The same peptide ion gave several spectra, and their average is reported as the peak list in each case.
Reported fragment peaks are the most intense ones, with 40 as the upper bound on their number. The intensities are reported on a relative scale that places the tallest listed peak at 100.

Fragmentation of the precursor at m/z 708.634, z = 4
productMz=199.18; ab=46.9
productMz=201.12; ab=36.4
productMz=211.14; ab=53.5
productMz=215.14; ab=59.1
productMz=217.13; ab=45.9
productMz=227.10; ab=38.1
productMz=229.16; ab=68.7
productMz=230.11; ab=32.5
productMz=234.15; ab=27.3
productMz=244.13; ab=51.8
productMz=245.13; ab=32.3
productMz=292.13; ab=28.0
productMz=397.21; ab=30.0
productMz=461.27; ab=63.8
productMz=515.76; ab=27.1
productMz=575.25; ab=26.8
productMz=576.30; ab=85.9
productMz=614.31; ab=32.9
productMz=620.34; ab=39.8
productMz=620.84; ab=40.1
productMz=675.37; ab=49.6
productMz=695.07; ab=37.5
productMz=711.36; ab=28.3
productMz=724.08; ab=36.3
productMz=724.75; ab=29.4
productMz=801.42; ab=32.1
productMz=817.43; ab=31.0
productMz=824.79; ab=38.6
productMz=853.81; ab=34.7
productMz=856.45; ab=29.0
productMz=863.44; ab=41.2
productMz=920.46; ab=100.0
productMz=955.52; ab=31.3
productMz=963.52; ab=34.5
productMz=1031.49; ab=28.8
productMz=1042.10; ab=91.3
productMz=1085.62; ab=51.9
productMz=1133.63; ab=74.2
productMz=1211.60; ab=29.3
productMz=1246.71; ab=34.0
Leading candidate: AAMSGMLSPELKQQIIGLAEVRDVFK - 0.60
Peak labels: y_8 (963.52), y_10 (1133.63), y_11 (1246.71), y_18^2+ (1042.10), y_18^3+ (695.07), y_19^2+ (1085.62), y_19^3+ (724.08)

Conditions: Biological source: Escherichia coli. The fragments were produced by HCD.